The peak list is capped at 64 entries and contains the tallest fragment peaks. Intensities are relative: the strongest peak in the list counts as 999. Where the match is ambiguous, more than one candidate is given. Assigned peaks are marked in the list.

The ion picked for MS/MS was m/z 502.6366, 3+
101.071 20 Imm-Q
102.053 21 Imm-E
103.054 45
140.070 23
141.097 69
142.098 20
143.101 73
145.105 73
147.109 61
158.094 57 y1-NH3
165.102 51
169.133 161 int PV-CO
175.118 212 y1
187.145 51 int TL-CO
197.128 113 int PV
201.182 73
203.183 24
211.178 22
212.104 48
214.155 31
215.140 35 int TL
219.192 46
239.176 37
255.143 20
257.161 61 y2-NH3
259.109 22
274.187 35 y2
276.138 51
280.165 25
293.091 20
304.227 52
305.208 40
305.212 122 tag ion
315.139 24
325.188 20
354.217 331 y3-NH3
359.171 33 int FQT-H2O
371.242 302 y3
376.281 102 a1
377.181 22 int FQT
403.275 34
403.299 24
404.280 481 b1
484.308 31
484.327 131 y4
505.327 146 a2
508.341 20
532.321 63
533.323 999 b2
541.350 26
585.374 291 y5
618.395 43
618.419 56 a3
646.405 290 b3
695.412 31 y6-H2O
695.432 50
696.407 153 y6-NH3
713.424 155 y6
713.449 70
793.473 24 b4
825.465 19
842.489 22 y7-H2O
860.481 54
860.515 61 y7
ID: [iTRAQ8plex]-VEIFQTLPVR
Confidence: 99%
PTMs: an iTRAQ 8-plex tag on the N-terminus; Formula: C63[13C]7H116N17[15N]O18; Calculated monoisotopic mass: 1504.8920 Da; Intensity explained: 76%; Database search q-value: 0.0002; Taxon: Felis catus

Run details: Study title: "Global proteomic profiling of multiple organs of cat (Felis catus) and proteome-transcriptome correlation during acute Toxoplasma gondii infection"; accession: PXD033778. Material from Felis catus was analysed. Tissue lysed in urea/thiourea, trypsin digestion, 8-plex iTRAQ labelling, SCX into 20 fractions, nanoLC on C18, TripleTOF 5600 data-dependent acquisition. Sample details: time: 7 days post-infection. Digest: trypsin. Run on TripleTOF 5600.